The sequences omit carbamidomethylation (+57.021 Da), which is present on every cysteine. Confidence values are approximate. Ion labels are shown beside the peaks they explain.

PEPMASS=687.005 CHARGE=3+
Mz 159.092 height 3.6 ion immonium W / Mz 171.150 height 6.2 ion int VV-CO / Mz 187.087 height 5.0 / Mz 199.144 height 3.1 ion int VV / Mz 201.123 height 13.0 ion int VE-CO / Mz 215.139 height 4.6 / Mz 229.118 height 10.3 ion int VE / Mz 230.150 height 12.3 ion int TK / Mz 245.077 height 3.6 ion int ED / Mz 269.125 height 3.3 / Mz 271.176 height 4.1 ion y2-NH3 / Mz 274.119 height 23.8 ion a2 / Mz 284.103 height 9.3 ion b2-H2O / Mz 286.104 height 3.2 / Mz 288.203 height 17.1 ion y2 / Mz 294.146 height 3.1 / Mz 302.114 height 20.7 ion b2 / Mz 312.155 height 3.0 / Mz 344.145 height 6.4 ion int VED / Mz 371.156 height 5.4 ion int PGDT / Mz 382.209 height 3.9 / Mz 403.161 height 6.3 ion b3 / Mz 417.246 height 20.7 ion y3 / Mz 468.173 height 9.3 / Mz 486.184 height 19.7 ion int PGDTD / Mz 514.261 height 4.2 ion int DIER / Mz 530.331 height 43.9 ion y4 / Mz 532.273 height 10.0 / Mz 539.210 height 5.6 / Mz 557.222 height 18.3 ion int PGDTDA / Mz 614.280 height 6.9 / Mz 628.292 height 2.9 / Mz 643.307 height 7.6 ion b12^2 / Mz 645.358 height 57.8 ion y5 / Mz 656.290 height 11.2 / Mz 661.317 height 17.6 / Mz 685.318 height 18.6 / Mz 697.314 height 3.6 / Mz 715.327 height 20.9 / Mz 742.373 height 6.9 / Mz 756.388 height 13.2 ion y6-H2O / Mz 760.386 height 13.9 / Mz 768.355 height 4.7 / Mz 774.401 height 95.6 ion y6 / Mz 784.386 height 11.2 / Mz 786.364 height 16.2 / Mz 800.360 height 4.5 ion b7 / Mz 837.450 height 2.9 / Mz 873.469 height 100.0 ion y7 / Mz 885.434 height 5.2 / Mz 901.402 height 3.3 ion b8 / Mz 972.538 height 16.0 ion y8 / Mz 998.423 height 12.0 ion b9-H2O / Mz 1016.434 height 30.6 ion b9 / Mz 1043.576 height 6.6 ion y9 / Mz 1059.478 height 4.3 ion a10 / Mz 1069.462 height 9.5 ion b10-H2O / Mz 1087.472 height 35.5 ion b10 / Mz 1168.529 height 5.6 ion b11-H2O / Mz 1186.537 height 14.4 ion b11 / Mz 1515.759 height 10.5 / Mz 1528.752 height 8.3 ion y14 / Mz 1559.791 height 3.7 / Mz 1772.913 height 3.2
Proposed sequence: DWTKPGDTDAVVEDIERL
ID confidence: near certain
Formula: C89H139N23O33
Calculated monoisotopic mass: 2057.9906 Da
Share of listed intensity explained: 76%
Protein: NADH dehydrogenase [ubiquinone] 1 alpha subcomplex subunit 10, mitochondrial (nuo-4, Q21233)
Protein positions: 278-295
Organism: Caenorhabditis elegans
Neutral mass: 2057.993 Da
Residues the ladder does not order: D1-W2, P5-D7, R17-L18

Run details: The biological material was derived from Caenorhabditis elegans. Sample details: strain: syp-4::ha(ie29); gfp::cosa-1(meIs8); genotype: HA-tagged SYP-4, GFP-tagged COSA-1; material: meiotic nuclei from germline; time: young adult (48 hours after L1); medium: peptone-enriched nematode growth medium with E. coli OP50; treatment: bait: anti-HA antibody (SYP-4::HA); extract: anti-HA immunoprecipitation, in-gel digestion. Protease used: chymotrypsin.